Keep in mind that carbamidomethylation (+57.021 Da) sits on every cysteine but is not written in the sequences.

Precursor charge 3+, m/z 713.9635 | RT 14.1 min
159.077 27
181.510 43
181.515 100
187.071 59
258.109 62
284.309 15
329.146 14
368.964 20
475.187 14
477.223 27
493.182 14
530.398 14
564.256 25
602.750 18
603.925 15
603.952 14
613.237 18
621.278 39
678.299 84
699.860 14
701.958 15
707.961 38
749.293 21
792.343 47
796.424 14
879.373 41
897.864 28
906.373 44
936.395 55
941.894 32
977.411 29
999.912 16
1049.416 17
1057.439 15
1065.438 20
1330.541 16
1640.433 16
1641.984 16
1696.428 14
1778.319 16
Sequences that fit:
1) GEAAGKEQGSCEGSNGGSGGMGR - almost certain, 99%
PTMs: only the fixed ones; Chemical formula: C79H130N30O36S2; Precursor error: -0.9 ppm; Backbone bonds with an ion: 13 of 22; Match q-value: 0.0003; Protein match: RNB domain-containing protein (CHLRE_03g208100v5, A0A2K3DYW2); Position in protein: 974-996; Species: Chlamydomonas reinhardtii
Peak assignments:
| m/z | ion |
|---|---|
| 477.223 | y5 |
| 564.256 | y6 |
| 621.278 | y7 |
| 678.299 | y8 |
| 792.343 | y9 |
| 879.373 | y10 |
| 936.395 | y11 |
| 1065.438 | y12 |
| 613.237 | y13^2+ |
| 749.293 | y16^2+ |
| 906.373 | y19^2+ |
| 941.894 | y20^2+ |
| 977.411 | y21^2+ |
| 187.071 | b2 |
| 258.109 | b3 |
| 329.146 | b4 |
| 602.750 | b12^2+ |
| 897.864 | y19-NH3^2+ |
| 1057.439 | b11-H2O |
| 1330.541 | b14-H2O |
| 159.077 | a2 |
| 707.961 | precursor-H2O^3+ |

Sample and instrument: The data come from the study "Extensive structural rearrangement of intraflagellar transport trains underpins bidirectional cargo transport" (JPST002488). The sample derives from Chlamydomonas reinhardtii. Conditions of this sample: strain: CC-4422 (dhc1b-3, mt+); genotype: dhc1b-3 temperature-sensitive dynein-2 heavy chain mutant; material: cilia; treatment: 34 °C for 10 hours, in situ DSSO cross-linking; medium: Tris-acetate-phosphate (TAP); extract: DSSO cross-linked peptides, size exclusion chromatography fraction; fraction: SEC B12. The proteins had been digested by trypsin. Run on Orbitrap Eclipse.